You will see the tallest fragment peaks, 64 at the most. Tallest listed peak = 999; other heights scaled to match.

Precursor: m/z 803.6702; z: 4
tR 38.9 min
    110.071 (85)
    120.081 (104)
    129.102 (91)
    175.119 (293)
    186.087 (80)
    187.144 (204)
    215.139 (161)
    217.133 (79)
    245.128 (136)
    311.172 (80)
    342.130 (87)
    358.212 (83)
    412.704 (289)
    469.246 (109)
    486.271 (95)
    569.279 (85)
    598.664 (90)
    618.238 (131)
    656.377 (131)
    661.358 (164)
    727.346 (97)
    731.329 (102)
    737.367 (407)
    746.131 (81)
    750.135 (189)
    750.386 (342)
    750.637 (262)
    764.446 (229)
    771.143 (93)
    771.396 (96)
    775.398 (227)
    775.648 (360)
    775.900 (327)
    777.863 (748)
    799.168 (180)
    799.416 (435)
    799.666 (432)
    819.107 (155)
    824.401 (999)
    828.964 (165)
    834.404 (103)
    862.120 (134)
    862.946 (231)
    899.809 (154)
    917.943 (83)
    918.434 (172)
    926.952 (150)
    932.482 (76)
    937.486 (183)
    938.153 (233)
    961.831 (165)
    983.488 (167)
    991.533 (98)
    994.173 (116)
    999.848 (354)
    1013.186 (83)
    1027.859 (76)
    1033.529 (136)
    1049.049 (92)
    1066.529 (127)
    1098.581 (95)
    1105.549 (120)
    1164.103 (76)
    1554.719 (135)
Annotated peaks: y1 +R 175.12; y12++ 764.45; y13++ +E 828.96; y14+++ +H 598.66; y16++ +TS 991.53; y16+++ 661.36; y17++ +D 1049.05; y18++ +V 1098.58; y19++ +M 1164.10; y20+++ +K 819.11; y21+++ +E 862.12; y22+++ +L 899.81; y23+++ +D 938.15; y24+++ +A 961.83; y25+++ +N 999.85; y25++++ 750.14; y26+++ +T 1033.53; y26++++ 775.40; b2 +LT 215.14; b26+++ 1013.19; b3-H2O 311.17; a2 187.14; precursor-H2O++++ 799.17; precursor-NH3++++ 799.42; Imm-H 110.07; y25++++ isotope 750.39; y25++++ 2nd isotope 750.64; y26++++ isotope 775.65; y26++++ 2nd isotope 775.90; precursor-NH3++++ isotope 799.67
First choice: LTNADLEKMVDTSHEWIIERTGIVERR 99%
Modifications: none
Molecular formula: C138H227N41O45S
Calculated mass: 3210.6455 Da
Error: +1.9 ppm
Backbone bonds with an ion: 15 of 26
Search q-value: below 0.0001
Protein: Beta-ketoacyl-[acyl-carrier-protein] synthase III (fabH, B2UPJ0)
Protein positions: 28-54
Likely interfering peptide: NSPFLQGLPDEFELPSAHAEGR (3+), giving y5 569.28; y7 727.35; y8 824.40; y9 937.49; y10 1066.53; y14 1554.72

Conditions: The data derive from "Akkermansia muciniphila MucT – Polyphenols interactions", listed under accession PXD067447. The material is from Akkermansia muciniphila ATCC BAA-835. The sample: strain: MucT (ATCC BAA-835); material: cells; medium: basal medium; treatment: vehicle control; time: 21 h. Peptides were produced with trypsin as the protease. Note that the data were acquired on Orbitrap Exploris 480 with HCD fragmentation.